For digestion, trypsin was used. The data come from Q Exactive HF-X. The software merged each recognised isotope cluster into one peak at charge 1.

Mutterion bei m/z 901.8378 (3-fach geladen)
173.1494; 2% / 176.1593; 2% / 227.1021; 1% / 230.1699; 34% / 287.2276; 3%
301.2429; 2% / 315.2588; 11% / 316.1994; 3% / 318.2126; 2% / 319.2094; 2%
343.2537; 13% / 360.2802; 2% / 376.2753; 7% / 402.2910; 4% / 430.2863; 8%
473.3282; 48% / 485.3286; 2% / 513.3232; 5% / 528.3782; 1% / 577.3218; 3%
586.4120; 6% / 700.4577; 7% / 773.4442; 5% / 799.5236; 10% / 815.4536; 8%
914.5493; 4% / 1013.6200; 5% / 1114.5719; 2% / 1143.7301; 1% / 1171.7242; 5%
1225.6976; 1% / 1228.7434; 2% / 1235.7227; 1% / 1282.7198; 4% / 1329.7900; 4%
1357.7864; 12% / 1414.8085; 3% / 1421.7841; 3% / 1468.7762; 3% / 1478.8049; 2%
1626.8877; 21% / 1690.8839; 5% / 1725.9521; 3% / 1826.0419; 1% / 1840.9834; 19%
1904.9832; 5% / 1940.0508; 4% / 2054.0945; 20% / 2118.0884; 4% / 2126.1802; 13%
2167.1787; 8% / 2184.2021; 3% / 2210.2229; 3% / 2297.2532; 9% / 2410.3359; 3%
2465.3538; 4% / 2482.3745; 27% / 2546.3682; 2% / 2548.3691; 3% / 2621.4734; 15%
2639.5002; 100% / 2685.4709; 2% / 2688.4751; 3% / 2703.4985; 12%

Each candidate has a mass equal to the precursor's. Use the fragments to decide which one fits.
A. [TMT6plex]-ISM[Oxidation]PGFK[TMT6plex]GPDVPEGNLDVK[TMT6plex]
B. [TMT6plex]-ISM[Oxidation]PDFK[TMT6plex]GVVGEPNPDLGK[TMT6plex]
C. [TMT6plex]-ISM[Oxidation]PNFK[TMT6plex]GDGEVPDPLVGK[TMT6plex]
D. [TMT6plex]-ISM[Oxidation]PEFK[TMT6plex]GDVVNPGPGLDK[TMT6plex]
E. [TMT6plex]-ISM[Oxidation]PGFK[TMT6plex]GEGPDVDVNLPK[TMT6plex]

Final answer: E, [TMT6plex]-ISM[Oxidation]PGFK[TMT6plex]GEGPDVDVNLPK[TMT6plex].

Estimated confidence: secure, 99%
Explained peaks:
y2: 473.3282
tag ion: 230.1699
b12-CH4SO: 1626.8877
b16-CH4SO: 2054.0945
b14-CH4SO: 1840.9834
b1: 343.2537
prec: 2703.4985
b9-CH4SO: 1357.7864
a1: 315.2588
y5: 799.5236
y18-CH4SO: 2297.2532
b17-CH4SO: 2167.1787
b2: 430.2863
y1: 376.2753
y4: 700.4577
y3: 586.4120
y7: 1013.6200
b3-CH4SO: 513.3232
b12: 1690.8839
b14: 1904.9832
b7-CH4SO: 1171.7242
y6: 914.5493
a2: 402.2910
y10: 1282.7198
b15-CH4SO: 1940.0508
b16: 2118.0884
b10-CH4SO: 1414.8085
b3: 577.3218
y12: 1468.7762
b13-CH4SO: 1725.9521
b9: 1421.7841
y17-CH4SO: 2210.2229
b10: 1478.8049
b8-CH4SO: 1228.7434
y13: 1826.0419
y9: 1225.6976
b7: 1235.7227